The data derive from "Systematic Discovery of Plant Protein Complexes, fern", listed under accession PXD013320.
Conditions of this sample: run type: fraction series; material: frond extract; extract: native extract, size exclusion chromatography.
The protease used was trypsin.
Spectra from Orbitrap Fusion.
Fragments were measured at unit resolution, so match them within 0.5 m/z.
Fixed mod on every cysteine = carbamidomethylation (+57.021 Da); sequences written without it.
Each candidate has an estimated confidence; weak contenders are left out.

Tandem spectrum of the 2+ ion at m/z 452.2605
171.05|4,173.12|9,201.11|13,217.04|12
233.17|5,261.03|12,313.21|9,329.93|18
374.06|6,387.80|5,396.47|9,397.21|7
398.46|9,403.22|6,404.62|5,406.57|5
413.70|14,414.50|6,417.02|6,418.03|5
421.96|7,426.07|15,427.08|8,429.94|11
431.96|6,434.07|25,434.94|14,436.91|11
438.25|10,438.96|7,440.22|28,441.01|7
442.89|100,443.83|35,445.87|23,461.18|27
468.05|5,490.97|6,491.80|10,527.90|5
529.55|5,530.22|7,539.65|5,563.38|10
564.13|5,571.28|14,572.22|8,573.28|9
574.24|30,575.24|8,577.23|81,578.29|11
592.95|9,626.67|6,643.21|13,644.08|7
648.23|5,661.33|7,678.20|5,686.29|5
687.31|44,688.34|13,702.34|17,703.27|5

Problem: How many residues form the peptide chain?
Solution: Length: 9 residues.

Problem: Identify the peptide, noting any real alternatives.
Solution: TDLLSLGGK
Certainty: confident

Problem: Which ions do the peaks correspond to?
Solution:
217.04  b2
261.03  y3
329.93  b3
374.06  y4
442.89  parent-H2O 2+
461.18  y5
530.22  b5
574.24  y6
575.24  y6 M+1
643.21  b6
644.08  b6 M+1
687.31  y7
688.34  y7 M+1

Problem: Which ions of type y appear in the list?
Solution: y3, y4, y5, y6 and y7.